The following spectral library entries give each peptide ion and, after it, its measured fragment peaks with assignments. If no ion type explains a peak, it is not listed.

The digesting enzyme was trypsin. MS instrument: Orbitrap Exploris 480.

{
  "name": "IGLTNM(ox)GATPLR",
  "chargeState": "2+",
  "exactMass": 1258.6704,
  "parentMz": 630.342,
  "mzs": [143.118, 158.091, 171.112, 175.118, 284.196, 288.201, 761.397, 875.432, 976.478, 1146.582],
  "intensities": [37.96, 18.40, 48.29, 100.00, 17.69, 18.76, 28.82, 50.38, 51.98, 24.46],
  "label": ["a2", "y1-NH3", "b2", "y1", "b3", "y2", "y7", "b9", "y9", "y11"]
}
Reliability: secure, 98%